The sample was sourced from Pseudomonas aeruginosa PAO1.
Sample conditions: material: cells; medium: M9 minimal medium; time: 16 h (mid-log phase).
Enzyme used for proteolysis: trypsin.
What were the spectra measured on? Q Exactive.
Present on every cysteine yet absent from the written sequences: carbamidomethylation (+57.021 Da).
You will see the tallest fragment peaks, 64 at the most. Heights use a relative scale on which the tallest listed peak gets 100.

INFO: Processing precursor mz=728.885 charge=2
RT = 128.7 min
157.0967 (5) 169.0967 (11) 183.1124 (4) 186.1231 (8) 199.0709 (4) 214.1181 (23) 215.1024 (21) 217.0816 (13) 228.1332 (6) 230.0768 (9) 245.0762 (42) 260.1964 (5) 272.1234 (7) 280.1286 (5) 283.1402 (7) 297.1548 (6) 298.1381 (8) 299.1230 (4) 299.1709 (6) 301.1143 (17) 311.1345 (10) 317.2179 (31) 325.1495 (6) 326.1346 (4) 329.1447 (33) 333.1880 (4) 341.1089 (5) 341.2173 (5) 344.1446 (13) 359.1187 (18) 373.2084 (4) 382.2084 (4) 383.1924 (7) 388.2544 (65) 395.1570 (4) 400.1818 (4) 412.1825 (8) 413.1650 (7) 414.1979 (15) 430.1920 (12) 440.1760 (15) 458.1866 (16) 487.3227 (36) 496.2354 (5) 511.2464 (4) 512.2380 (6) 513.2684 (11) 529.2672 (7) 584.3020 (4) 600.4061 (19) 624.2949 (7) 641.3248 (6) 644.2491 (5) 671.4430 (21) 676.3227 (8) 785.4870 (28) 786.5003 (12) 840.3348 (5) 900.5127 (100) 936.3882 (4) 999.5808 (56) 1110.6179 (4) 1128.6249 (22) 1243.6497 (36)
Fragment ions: 157.0967 is internal-GV | 186.1231 is a3 | 214.1181 is b3 | 215.1024 is internal-VD | 217.0816 is internal-DE-CO | 228.1332 is internal-VAG | 230.0768 is internal-DN | 245.0762 is internal-DE | 260.1964 is y2 | 272.1234 is internal-GVD | 299.1709 is internal-NAL | 301.1143 is internal-DNA | 311.1345 is b4-H2O | 317.2179 is y3 | 326.1346 is internal-VDE-H2O | 329.1447 is b4 | 341.2173 is internal-LVAG | 344.1446 is internal-VDE | 388.2544 is y4 | 400.1818 is internal-VDNA | 414.1979 is internal-DNAL | 430.1920 is a5 | 440.1760 is b5-H2O | 458.1866 is b5 | 487.3227 is y5 | 600.4061 is y6 | 671.4430 is y7 | 785.4870 is y8 | 840.3348 is b9-NH3 | 900.5127 is y9 | 999.5808 is y10 | 1110.6179 is y11-H2O | 1128.6249 is y11 | 1243.6497 is y12
Likeliest peptide: GGVDEVDNALVAGIK (prob. 0.99)
Monoisotopic mass: 1455.7569 Da | Bonds covered: 11 of 14 | Neutral mass: 1455.755 Da | Termini: one end was not made by the enzyme